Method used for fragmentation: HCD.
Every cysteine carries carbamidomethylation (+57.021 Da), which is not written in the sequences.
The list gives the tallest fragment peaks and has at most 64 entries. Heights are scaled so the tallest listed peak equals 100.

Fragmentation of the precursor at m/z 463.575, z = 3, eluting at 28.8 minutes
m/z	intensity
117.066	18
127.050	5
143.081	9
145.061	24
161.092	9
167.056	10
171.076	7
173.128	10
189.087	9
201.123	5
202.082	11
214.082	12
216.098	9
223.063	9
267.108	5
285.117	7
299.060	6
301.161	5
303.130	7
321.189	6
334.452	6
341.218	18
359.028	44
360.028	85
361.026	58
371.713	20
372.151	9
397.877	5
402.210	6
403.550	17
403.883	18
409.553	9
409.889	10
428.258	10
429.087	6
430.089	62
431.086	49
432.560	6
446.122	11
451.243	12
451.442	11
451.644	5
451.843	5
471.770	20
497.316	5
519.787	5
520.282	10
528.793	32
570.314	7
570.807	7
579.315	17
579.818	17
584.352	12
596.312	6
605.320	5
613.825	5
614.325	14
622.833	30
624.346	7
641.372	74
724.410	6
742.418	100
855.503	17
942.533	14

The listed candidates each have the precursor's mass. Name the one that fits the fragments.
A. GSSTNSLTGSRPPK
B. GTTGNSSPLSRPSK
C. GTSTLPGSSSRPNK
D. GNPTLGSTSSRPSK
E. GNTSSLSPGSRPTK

GSSTNSLTGSRPPK (A).

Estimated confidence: 99%
Matched peaks:
  117.07 a2+
  127.05 b2-H2O+
  145.06 b2+
  161.09 internal ST-CO
  171.08 internal ST-H2O
  173.13 internal SL-CO
  189.09 internal ST
  201.12 internal SL
  202.08 internal NS
  214.08 b3-H2O+
  216.10 internal TN
  285.12 internal STN-H2O
  301.16 internal GSR
  303.13 internal STN
  321.19 y6++
  341.22 y3+
  371.71 y7++
  402.21 internal TGSR
  428.26 y8++
  471.77 y9++
  497.32 y4+
  519.79 y10-H2O++
  520.28 y10-NH3++
  528.79 y10++
  570.31 y11-H2O++
  570.81 y11-NH3++
  579.32 y11++
  579.82 y11++ isotope
  584.35 y5+
  613.83 y12-H2O++
  614.33 y12-NH3++
  622.83 y12++
  624.35 y6-NH3+
  641.37 y6+
  724.41 y7-H2O+
  742.42 y7+
  855.50 y8+
  942.53 y9+